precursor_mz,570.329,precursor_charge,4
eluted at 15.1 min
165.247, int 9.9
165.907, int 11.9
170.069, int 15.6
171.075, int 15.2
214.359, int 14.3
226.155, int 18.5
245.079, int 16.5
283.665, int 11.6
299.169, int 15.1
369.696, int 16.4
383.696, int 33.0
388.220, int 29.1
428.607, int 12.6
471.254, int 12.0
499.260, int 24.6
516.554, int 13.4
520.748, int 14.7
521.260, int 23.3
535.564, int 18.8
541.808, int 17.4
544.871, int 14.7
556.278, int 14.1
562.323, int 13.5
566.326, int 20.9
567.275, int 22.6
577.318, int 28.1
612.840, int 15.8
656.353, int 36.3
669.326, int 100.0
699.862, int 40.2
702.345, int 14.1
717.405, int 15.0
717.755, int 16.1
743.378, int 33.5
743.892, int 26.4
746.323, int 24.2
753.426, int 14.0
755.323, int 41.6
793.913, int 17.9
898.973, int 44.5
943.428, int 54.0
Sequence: KPKKPLTSSSAAPQRPISTQR, probability 99%
Calculated monoisotopic mass: 2277.2917 Da
Intensity explained: 31%
Cleavages seen: 10 of 20
Protein match: Microtubule-associated protein RP/EB family member 1 (MAPRE1, Q15691)
Organism: Homo sapiens
Neutral mass: 2277.287 Da
Residues whose order the peaks leave open: P5-L6, P13-R21
Identified fragments:
y9²⁺ 541.808
y10²⁺ 577.318
y11²⁺ 612.840
y12²⁺ 656.353
y13²⁺ 699.862
y14²⁺ 743.378
y15²⁺ 793.913
y17²⁺ 898.973
y20³⁺ 717.405
b2 226.155
y14²⁺ isotope 743.892

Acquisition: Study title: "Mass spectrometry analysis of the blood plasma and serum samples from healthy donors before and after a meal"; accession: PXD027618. Derived from Homo sapiens. Protease treatment was omitted before the peptides were measured. Acquisition was done on Q Exactive HF.